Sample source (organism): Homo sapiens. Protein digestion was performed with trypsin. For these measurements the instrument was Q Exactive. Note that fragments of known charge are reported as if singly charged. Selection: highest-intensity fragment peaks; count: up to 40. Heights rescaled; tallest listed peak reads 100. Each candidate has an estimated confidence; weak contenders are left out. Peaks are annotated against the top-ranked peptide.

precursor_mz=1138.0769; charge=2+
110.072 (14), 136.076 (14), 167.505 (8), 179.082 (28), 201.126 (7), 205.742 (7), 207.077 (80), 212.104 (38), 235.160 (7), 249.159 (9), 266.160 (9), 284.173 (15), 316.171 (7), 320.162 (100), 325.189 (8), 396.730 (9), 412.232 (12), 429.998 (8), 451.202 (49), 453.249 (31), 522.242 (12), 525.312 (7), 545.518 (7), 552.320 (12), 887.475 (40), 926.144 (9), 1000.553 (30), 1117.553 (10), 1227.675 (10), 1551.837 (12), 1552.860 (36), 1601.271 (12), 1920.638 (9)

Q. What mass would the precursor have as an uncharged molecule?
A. Computed: 2274.139 Da. Method: (m/z − 1.00728) × 2.

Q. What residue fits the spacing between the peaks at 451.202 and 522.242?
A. The peaks are 71.040 apart, matching alanine (A) with residue mass 71.037.

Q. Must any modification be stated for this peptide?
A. Yes. To report: carbamylation on the N-terminus.

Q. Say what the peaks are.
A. 284.173 y2 | 412.232 y3 | 525.312 y4 | 887.475 y8 | 1000.553 y9 | 1227.675 y11 | 1551.837 y14 | 207.077 b1 | 320.162 b2 | 451.202 b3 | 522.242 b4 | 266.160 y2-H2O | 179.082 a1 | 212.104 int(PN) | 316.171 int(LMA) | 325.189 int(PNL) | 453.249 int(PNLQ) | 110.072 Imm-H | 136.076 Imm-Y

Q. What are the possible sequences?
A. [+43.0058]-YLMASDPNLQVLGAAYIQHK (90%)

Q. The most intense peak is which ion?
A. The peak at m/z 320.162 belongs to b2, i.e. the first 2 residues (YL), charge 1+.

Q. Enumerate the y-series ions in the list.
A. y2, y3, y4, y8, y9, y11 and y14.

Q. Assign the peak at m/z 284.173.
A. m/z 284.173 is assigned as y2, that is, the last 2 residues (HK), charge 1+.

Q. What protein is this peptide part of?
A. Plakophilin-3 (PKP3, Q9Y446), residues 327 to 346.